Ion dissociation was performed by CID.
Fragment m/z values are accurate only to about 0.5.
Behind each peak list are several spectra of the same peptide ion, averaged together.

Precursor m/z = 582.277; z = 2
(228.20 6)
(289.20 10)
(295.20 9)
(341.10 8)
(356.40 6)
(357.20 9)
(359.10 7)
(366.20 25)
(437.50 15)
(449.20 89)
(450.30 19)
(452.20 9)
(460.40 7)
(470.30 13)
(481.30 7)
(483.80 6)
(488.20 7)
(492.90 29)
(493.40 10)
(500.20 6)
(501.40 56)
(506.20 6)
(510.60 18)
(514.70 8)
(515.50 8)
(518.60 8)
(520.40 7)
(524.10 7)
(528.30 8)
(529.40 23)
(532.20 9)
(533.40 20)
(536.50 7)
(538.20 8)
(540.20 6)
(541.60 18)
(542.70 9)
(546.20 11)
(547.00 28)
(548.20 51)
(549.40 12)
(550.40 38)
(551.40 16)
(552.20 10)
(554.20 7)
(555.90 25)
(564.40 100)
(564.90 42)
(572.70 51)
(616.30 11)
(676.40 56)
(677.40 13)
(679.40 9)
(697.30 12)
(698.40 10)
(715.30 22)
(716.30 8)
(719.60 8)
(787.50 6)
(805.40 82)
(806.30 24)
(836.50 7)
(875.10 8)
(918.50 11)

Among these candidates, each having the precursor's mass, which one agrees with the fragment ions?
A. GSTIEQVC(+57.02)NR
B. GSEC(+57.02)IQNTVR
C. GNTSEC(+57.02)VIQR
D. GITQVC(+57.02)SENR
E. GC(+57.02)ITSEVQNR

Choice A (GSTIEQVC(+57.02)NR). Compare the matched b and y ions: 13 for A, 4 for B, 2 for C, 3 for D and 4 for E.

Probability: 99%
What each peak is: {"b3-H2O": 228.20, "y2": 289.20, "b4-H2O": 341.10, "b4": 359.10, "y3": 449.20, "y3 13C": 450.30, "b5-H2O": 470.30, "b5": 488.20, "y4": 548.20, "b6": 616.30, "y5": 676.40, "y5 13C": 677.40, "b7-H2O": 697.30, "b7": 715.30, "b7 13C": 716.30, "y6-H2O": 787.50, "y6": 805.40, "y6 13C": 806.30, "y7": 918.50}